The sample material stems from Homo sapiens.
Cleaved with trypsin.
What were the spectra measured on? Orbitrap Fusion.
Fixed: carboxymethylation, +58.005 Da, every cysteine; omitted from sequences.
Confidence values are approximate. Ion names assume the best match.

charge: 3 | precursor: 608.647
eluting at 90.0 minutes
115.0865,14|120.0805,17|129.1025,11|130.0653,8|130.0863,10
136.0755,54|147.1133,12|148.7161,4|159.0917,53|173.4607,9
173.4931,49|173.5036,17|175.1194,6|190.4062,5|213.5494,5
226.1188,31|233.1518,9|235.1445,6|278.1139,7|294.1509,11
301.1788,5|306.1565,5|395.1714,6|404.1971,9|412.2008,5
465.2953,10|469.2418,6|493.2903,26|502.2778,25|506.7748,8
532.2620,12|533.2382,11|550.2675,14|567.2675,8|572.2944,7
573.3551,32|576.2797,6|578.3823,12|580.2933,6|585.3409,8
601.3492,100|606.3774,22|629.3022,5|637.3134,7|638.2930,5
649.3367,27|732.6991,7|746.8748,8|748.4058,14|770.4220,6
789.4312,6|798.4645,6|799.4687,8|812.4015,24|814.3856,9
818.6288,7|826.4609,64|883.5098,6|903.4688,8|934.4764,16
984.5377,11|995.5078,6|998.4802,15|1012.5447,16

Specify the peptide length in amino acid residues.
14 residues in total.

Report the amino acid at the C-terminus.
Lysine (K).

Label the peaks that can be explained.
y_1 at 147.1133, y_2 at 294.1509, y_4 at 550.2675, y_5 at 649.3367, y_6 at 812.4015, y_7 at 998.4802, b_4 at 502.2778, b_5 at 601.3492, b_5++ at 301.1788, b_7 at 826.4609, b_8 at 1012.5447, b_8++ at 506.7748, y_1-H2O at 129.1025, y_1-NH3 at 130.0863, y_3-H2O at 404.1971, y_4-NH3 at 533.2382, y_5-CH4SO at 585.3409, y_6-CH4SO at 748.4058, y_7-CH4SO at 934.4764, b_8-NH3 at 995.5078, a_5 at 573.3551, a_7 at 798.4645, internal-PQ at 226.1188, internal-PQW at 412.2008, imm F at 120.0805, imm Y at 136.0755, imm W at 159.0917

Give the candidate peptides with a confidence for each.
RPTFVPQWYVQQM[Oxidation]K
Probability: 99%

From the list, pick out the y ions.
y1, y2, y4, y5, y6 and y7.